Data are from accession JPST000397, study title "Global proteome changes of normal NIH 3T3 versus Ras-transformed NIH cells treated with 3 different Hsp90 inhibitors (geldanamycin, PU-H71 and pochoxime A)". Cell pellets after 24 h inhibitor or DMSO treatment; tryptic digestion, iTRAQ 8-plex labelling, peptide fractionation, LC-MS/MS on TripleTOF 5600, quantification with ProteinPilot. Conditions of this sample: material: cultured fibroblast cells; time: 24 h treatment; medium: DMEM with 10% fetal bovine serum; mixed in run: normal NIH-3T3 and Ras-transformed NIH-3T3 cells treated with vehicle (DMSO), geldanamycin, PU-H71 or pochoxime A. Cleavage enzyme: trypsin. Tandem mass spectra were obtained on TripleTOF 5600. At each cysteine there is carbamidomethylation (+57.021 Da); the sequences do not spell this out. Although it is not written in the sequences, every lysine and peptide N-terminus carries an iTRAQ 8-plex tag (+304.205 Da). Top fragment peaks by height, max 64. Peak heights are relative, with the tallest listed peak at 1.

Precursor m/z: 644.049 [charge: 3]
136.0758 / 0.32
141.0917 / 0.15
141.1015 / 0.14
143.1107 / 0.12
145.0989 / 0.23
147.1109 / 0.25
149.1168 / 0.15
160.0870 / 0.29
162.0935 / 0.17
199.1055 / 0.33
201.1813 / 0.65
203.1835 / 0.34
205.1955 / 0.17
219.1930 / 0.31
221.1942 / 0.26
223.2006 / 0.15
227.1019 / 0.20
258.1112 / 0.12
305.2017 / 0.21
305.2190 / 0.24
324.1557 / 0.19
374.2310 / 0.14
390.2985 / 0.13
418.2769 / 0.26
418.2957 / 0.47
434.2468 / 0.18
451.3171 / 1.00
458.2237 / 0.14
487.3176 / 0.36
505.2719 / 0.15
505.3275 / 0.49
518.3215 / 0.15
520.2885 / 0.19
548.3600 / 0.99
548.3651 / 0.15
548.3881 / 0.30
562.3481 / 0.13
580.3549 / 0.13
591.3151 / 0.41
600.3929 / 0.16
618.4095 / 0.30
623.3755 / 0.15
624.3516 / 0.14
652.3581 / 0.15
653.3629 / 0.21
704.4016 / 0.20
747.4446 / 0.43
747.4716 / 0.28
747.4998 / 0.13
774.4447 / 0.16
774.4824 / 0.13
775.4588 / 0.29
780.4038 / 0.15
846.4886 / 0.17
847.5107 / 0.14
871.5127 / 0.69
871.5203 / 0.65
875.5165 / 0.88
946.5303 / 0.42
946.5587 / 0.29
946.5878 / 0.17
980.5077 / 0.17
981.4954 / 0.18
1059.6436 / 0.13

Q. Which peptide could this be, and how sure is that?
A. LSLEQALPPEPK
How sure: confident, 99%

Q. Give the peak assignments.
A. 451.3171 (y1) | 875.5165 (b5) | 871.5203 (y5) | 505.3275 (b2) | 418.2957 (b1) | 747.4446 (b4) | 487.3176 (b2-18) | 618.4095 (b3) | 946.5587 (b6) | 704.4016 (y10-18^2+) | 324.1557 (internal-PPE) | 600.3929 (b3-18) | 548.3651 (y2) | 458.2237 (internal-SLEQ) | 1059.6436 (b7) | 390.2985 (a1)

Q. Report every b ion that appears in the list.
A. b1, b2, b3, b4, b5, b6 and b7.

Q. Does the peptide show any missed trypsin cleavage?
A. No missed cleavages.